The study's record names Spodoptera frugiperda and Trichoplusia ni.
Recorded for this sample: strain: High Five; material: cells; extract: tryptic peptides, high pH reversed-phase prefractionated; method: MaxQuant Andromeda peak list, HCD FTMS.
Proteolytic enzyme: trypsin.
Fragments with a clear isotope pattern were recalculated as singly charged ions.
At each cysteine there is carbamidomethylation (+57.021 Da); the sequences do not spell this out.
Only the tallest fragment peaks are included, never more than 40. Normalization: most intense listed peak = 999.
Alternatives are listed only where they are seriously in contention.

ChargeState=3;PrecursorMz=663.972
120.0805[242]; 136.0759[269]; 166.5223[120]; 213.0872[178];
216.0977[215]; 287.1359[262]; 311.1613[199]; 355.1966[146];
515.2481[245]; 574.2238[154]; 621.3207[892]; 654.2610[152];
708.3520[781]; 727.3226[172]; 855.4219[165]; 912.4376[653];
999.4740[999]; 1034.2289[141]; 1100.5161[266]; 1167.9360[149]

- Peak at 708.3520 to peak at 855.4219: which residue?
  With a residue mass of 147.0684, phenylalanine (F) matches the gap of 147.0699.

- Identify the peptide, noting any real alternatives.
  * TNALDPDYTSGFSPFAMR - 0.99

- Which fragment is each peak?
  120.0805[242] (immonium F); 136.0759[269] (immonium Y); 166.5223[120] (?); 213.0872[178] (int DP);
216.0977[215] (b2); 287.1359[262] (b3); 311.1613[199] (y5++); 355.1966[146] (?);
515.2481[245] (b5); 574.2238[154] (?); 621.3207[892] (y5); 654.2610[152] (?);
708.3520[781] (y6); 727.3226[172] (b7); 855.4219[165] (y7); 912.4376[653] (y8);
999.4740[999] (y9); 1034.2289[141] (?); 1100.5161[266] (y10); 1167.9360[149] (?)

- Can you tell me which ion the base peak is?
  m/z 999.4740 represents y9, namely the last 9 residues (SGFSPFAMR), charge 1+.